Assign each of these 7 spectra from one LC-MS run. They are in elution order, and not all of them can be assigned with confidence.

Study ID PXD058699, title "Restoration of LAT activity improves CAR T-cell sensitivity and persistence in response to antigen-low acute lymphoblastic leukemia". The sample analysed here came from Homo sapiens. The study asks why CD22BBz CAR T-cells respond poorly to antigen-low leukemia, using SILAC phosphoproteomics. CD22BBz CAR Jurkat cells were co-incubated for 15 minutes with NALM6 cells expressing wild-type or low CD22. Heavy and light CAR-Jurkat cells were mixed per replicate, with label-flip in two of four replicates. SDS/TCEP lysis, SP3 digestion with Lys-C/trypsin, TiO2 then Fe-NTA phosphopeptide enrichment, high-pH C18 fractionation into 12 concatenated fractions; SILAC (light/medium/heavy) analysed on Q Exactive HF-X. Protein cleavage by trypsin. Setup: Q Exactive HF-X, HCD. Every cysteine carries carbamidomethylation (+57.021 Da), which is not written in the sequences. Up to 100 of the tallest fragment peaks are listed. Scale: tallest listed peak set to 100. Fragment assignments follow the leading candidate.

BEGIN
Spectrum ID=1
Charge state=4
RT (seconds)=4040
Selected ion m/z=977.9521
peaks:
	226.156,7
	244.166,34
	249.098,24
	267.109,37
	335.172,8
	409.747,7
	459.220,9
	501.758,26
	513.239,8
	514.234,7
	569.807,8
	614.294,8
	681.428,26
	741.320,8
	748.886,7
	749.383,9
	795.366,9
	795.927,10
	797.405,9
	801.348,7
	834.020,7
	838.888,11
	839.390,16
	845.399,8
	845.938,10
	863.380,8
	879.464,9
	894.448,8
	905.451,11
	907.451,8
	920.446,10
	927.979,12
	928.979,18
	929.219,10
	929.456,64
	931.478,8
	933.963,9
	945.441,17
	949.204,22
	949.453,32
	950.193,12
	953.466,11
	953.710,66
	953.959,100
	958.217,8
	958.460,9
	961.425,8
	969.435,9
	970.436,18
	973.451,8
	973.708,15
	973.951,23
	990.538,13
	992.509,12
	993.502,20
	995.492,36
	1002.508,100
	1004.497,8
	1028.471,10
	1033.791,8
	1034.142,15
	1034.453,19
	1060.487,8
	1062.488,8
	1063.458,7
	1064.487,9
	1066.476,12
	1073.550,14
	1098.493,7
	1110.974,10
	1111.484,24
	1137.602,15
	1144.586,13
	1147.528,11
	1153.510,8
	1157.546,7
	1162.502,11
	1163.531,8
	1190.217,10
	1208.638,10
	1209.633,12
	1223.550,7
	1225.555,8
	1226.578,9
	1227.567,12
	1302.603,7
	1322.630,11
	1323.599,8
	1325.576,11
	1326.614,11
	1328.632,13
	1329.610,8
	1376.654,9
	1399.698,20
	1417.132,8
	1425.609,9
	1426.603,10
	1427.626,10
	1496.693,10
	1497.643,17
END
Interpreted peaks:
ion	m/z
y(2)	244.166
y(6)	681.428
y(7)++	409.747
y(9)	990.538
y(10)	1137.602
y(11)	1208.638
y(15)++	795.927
y(17)++	927.979
y(26)+++	949.453
b(5)	514.234
b(10)	1063.458
b(16)++	838.888
y(2)-H2O	226.156
y(24)-H2O++	1322.630
b(21)-H3PO4++	1110.974
precursor-H3PO4++++	953.466
precursor-H2O++++	973.451
precursor-NH3++++	973.708
b(16)++ isotope	839.390
precursor-NH3++++ isotope	973.951
b(21)-H3PO4++ isotope	1111.484
y(11) isotope	1209.633
Ranked matches:
1. SPQNSHSHSTPSSSVRPNS[Phospho]PS[Phospho]PTALAFGDHPIVQPK - outside chance

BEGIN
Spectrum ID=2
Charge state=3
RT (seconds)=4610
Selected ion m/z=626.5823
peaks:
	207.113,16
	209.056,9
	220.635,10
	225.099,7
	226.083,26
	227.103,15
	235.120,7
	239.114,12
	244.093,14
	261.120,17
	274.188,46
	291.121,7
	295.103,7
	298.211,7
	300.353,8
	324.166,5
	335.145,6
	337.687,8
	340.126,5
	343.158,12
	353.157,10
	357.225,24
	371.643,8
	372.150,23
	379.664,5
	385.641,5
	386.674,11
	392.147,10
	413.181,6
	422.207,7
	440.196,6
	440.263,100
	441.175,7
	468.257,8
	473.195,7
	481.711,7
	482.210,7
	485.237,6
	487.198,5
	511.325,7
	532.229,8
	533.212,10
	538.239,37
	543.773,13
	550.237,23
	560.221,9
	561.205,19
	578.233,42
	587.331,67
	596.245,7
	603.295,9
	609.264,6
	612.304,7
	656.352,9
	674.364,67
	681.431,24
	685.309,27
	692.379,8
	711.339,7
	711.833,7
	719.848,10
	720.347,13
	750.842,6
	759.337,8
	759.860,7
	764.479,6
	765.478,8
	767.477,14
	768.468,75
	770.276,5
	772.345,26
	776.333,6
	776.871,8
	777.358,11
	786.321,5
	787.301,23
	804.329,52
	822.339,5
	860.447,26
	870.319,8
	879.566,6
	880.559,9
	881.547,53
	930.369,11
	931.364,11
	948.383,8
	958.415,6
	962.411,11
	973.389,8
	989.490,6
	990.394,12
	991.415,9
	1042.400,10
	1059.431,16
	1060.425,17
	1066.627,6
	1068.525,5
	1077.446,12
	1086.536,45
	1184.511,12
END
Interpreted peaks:
ion	m/z
y(2)	274.188
y(5)++	392.147
y(6)	870.319
b(2)	244.093
b(5)	596.245
b(7)	822.339
y(3)-H3PO4	357.225
y(4)-H3PO4	538.239
y(5)-H3PO4	685.309
y(5)-H3PO4++	343.158
y(6)-H3PO4	772.345
y(6)-H3PO4++	386.674
y(7)-H3PO4	958.415
y(9)-H3PO4	1184.511
b(2)-H2O	226.083
b(3)-H2O	340.126
b(4)-H2O	441.175
b(5)-H2O	578.233
b(7)-H2O	804.329
b(9)-H2O	1077.446
int. NTH-H2O	335.145
int. NTH	353.157
int. PEW	413.181
Ranked matches:
1. ENNTHPEWSFT[Phospho]T[Phospho]VR - secure
Intensity explained: 27%; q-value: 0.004; Protein: Serine/threonine-protein kinase 26 (STK26, Q9P289)

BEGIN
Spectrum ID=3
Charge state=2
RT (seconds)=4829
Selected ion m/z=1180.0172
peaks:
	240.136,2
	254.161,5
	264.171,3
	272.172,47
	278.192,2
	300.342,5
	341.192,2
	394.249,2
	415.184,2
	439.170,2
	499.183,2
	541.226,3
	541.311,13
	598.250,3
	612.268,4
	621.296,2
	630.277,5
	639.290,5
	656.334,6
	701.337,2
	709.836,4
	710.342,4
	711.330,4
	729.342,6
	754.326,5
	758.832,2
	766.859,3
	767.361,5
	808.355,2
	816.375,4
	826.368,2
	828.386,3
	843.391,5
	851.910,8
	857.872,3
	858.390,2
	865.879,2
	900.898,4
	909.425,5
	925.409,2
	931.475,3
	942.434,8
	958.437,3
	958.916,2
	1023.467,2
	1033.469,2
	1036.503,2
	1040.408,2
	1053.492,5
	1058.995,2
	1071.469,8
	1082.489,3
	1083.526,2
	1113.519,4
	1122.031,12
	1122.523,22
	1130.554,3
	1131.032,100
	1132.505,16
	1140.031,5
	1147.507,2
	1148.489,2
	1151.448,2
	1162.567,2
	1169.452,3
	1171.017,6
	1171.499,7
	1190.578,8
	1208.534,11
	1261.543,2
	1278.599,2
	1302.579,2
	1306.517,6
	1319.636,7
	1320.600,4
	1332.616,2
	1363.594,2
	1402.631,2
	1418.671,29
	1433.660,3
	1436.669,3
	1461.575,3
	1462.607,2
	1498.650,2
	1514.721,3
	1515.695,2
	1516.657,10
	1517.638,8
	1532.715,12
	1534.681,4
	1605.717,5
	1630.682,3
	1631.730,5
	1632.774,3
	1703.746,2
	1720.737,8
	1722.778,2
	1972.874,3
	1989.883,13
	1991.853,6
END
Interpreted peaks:
ion	m/z
y(2)	272.172
y(3)	439.170
y(5)	639.290
y(6)	754.326
y(9)	1040.408
y(10)	1169.452
y(11)	1306.517
y(13)	1516.657
y(13)++	758.832
y(14)	1630.682
y(16)++	900.898
b(7)	630.277
b(8)	729.342
b(9)	843.391
b(12)	1190.578
b(13)	1319.636
b(14)	1433.660
b(16)	1605.717
b(17)	1720.737
y(2)-H2O	254.161
y(3)-H3PO4	341.192
y(5)-H3PO4	541.311
y(6)-H3PO4	656.334
y(8)-H3PO4	828.386
y(9)-H3PO4	942.434
y(10)-H3PO4	1071.469
y(10)-H2O	1151.448
y(11)-H3PO4	1208.534
y(13)-H3PO4	1418.671
y(13)-H2O	1498.650
y(13)-H3PO4++	709.836
y(14)-H3PO4	1532.715
y(14)-H3PO4++	766.859
y(16)-H3PO4++	851.910
y(17)-H3PO4++	909.425
y(19)-H3PO4++	1023.467
y(20)-H3PO4++	1058.995
b(6)-H2O	541.226
b(7)-H2O	612.268
b(8)-H2O	711.330
b(9)-NH3	826.368
b(11)-NH3	1036.503
b(13)-NH3	1302.579
b(17)-NH3	1703.746
b(20)-H3PO4	1989.883
precursor-H3PO4++	1131.032
precursor-H2O++	1171.017
precursor-NH3++	1171.499
int. ALDD	415.184
y(13)-H3PO4++ isotope	710.342
y(14)-H3PO4++ isotope	767.361
Ranked matches:
1. GSALDDAVNPLHENGDDSLS[Phospho]PR - secure
Intensity explained: 70%; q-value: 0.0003; Protein: PHD finger protein 20 (PHF20, Q9BVI0)

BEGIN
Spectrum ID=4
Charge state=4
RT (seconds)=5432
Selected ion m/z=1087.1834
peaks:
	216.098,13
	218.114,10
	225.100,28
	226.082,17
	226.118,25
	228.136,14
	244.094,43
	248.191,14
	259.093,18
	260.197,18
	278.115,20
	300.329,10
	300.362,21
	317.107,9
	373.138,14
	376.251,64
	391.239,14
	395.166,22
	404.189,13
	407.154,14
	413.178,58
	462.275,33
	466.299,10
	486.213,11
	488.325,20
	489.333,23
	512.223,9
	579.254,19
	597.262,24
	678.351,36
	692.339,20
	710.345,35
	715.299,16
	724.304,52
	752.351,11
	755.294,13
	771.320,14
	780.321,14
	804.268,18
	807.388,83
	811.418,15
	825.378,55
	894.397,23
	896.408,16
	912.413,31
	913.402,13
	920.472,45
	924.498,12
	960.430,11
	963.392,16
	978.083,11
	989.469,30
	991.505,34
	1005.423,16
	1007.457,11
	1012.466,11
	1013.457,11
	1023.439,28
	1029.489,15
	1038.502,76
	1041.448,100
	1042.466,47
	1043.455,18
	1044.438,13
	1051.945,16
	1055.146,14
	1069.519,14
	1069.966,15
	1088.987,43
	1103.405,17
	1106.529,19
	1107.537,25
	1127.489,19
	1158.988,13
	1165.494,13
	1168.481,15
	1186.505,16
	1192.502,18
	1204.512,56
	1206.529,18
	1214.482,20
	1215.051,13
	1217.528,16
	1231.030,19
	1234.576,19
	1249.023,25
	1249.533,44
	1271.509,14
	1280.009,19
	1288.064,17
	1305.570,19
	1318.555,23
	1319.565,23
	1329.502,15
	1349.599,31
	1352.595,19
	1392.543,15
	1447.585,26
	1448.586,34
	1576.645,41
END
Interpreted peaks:
ion	m/z
y(2)	260.197
y(3)	391.239
y(4)	462.275
y(6)	678.351
y(7)	807.388
y(8)	920.472
y(9)	991.505
y(10)	1106.529
y(11)	1234.576
y(12)	1349.599
b(2)	225.100
b(4)	413.178
b(6)	597.262
b(7)	710.345
b(8)	825.378
b(9)	912.413
b(10)	1041.448
b(11)	1204.512
b(12)	1318.555
b(13)	1447.585
b(13)++	724.304
b(14)	1576.645
y(18)-H3PO4++	1043.455
y(22)-H3PO4++	1280.009
b(4)-H2O	395.166
b(6)-H2O	579.254
b(7)-H2O	692.339
b(8)-H2O++	404.189
b(9)-H2O	894.397
b(10)-H2O	1023.439
b(10)-H2O++	512.223
b(11)-H2O	1186.505
b(13)-H2O++	715.299
b(14)-NH3++	780.321
a(10)	1013.457
int. NE-CO	216.098
int. NE-H2O	226.082
int. LN	228.136
int. NE	244.094
int. EE	259.093
int. YN	278.115
int. NEE	373.138
int. EYN	407.154
y(10) isotope	1107.537
b(12) isotope	1319.565
b(13) isotope	1448.586
Ranked matches:
1. HSTSPSLDSEYNEELNEDDS[Phospho]QS[Phospho]DEKDQDAIETDAMIK - secure
Intensity explained: 56%; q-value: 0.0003; Protein: Replication factor C subunit 1 (RFC1, P35251)

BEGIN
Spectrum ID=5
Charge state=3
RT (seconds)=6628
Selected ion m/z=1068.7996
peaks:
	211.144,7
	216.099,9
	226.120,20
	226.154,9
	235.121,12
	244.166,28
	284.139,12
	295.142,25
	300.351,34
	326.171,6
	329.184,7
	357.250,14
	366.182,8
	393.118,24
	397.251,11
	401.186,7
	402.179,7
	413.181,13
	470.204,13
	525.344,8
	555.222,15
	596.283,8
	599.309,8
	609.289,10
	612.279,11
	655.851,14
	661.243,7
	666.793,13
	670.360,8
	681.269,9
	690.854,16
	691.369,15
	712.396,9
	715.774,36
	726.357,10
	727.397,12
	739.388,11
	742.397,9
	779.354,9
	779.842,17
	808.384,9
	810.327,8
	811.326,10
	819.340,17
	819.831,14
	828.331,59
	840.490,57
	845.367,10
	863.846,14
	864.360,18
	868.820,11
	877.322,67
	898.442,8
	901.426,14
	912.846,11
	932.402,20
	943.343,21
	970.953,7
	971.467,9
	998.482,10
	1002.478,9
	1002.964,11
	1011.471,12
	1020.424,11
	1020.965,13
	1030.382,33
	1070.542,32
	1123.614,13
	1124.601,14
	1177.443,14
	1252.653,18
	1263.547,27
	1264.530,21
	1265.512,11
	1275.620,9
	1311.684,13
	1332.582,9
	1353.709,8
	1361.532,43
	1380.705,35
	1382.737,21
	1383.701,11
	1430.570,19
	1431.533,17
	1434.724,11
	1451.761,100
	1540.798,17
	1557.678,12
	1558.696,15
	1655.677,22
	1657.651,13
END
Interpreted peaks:
ion	m/z
y(2)	244.166
y(5)	555.222
y(9)	943.343
y(10)	1030.382
y(11)	1177.443
y(13)	1361.532
y(13)++	681.269
y(16)++	877.322
y(17)++	912.846
b(2)	226.154
b(5)	525.344
b(7)	727.397
b(8)	840.490
b(10)	1123.614
b(11)	1252.653
b(13)	1380.705
b(13)++	690.854
b(14)	1451.761
b(18)++	970.953
y(9)-H3PO4	845.367
y(10)-H3PO4	932.402
y(13)-H3PO4	1263.547
y(14)-H3PO4	1430.570
y(14)-H3PO4++	715.774
y(16)-H3PO4	1655.677
y(16)-H3PO4++	828.331
y(16)-NH3++	868.820
y(17)-H3PO4++	863.846
b(14)-NH3	1434.724
int. LP	211.144
int. PQ	226.120
int. PW	284.139
int. DLP	326.171
int. PQS[Phospho]	393.118
int. PWE	413.181
int. PWEG	470.204
int. PSLVSD	599.309
int. PWEGAA	612.279
Ranked matches:
1. KPSLVSDLPWEGAAPQS[Phospho]PSFSGSEDSGS[Phospho]PK - favoured
2. KPSLVSDLPWEGAAPQS[Phospho]PSFSGSEDS[Phospho]GSPK - outside chance
Protein: Beta-2-syntrophin (SNTB2, Q13425)

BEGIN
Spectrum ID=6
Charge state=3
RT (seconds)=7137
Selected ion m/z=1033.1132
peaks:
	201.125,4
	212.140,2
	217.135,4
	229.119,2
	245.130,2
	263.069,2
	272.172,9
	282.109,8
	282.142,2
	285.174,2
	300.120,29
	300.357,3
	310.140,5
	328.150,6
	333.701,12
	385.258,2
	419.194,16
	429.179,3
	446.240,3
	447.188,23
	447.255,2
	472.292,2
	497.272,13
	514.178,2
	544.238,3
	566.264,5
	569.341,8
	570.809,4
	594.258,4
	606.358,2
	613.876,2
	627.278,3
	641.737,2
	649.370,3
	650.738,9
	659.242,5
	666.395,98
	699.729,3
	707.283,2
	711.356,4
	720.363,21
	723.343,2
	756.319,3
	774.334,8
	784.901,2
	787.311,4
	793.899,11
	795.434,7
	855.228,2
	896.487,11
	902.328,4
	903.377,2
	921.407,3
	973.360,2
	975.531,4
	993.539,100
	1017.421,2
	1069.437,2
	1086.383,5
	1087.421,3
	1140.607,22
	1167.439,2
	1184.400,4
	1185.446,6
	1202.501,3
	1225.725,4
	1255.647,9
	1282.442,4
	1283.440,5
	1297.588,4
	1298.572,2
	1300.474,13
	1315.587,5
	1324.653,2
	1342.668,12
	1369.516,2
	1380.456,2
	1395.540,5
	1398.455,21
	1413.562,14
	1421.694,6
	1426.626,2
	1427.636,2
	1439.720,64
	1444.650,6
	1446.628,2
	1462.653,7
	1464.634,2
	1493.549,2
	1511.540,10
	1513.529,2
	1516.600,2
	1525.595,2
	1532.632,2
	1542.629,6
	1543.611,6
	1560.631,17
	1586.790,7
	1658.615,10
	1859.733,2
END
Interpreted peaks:
ion	m/z
y(2)	272.172
y(3)	385.258
y(4)	472.292
y(5)	569.341
y(5)++	285.174
y(6)	666.395
y(6)++	333.701
y(7)	795.434
y(8)	896.487
y(9)	993.539
y(9)++	497.272
y(10)	1140.607
y(10)++	570.809
y(11)	1255.647
y(12)	1342.668
y(13)	1439.720
y(13)++	720.363
y(14)	1586.790
y(14)++	793.899
b(5)	659.242
b(6)	787.311
b(7)	902.328
b(10)	1283.440
b(11)	1398.455
b(11)++	699.729
b(12)	1511.540
b(13)	1658.615
y(6)-NH3	649.370
y(9)-H2O	975.531
y(12)-H2O	1324.653
y(13)-H2O	1421.694
y(13)-H2O++	711.356
y(14)-H2O++	784.901
b(2)-H2O	212.140
b(4)-H3PO4	446.240
b(9)-H3PO4	1086.383
b(10)-H3PO4	1185.446
b(11)-H3PO4	1300.474
b(11)-H2O	1380.456
b(11)-H3PO4++	650.738
b(12)-H3PO4++	707.283
b(13)-H3PO4	1560.631
b(16)-H3PO4	1859.733
int. SL	201.125
int. FP-CO	217.135
int. DI	229.119
int. FP	245.130
int. PSD-H2O	282.109
int. PSD	300.120
int. PTE-H2O	310.140
int. PTE	328.150
int. FPSD	447.188
int. PSDFP	544.238
Ranked matches:
1. KTS[Phospho]FDQDS[Phospho]DVDIFPSDFPTEPPSLPR - uncertain
2. KT[Phospho]SFDQDS[Phospho]DVDIFPSDFPTEPPSLPR - outside chance
Protein: DNA topoisomerase 2-beta (TOP2B, Q02880)

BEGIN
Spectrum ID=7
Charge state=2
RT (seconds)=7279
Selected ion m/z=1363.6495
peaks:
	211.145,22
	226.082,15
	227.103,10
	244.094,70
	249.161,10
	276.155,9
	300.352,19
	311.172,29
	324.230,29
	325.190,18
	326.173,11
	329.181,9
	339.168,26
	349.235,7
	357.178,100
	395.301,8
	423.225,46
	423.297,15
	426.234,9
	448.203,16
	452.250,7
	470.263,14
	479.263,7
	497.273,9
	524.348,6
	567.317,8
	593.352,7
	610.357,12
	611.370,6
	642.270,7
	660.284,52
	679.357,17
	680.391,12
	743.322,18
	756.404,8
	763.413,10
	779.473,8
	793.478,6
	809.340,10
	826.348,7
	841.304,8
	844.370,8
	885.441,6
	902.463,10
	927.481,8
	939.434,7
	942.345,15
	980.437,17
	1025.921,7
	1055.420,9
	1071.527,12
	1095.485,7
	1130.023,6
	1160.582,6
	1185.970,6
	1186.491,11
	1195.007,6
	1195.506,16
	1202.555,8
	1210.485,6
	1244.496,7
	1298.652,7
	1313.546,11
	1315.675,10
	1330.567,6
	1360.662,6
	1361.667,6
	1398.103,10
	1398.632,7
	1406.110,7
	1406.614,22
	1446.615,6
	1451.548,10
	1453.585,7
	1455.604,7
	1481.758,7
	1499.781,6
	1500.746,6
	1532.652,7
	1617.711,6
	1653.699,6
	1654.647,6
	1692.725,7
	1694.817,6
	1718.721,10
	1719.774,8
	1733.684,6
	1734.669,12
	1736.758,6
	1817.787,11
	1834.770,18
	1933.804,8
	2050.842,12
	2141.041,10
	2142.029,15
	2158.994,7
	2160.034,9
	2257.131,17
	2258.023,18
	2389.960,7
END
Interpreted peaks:
ion	m/z
y(2)	276.155
y(4)	448.203
y(6)	660.284
y(7)	841.304
y(8)	942.345
y(9)	1055.420
y(11)	1330.567
y(15)	1733.684
y(16)	1834.770
y(17)	1933.804
b(2)	244.094
b(3)	357.178
b(4)	470.263
b(5)	567.317
b(6)	680.391
b(7)	793.478
y(6)-H2O	642.270
y(7)-H3PO4	743.322
y(8)-H3PO4	844.370
y(11)-NH3	1313.546
y(16)-H3PO4	1736.758
b(2)-H2O	226.082
b(3)-H2O	339.168
b(4)-H2O	452.250
a(3)	329.181
int. IIP	324.230
int. PLLV	423.297
int. PLLVT	524.348
Ranked matches:
1. ENIIPLLVTSNSDQFLTT[Phospho]PDGDEK - secure
Intensity explained: 41%; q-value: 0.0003; Protein: Transmembrane anterior posterior transformation protein 1 homolog (TAPT1, Q6NXT6)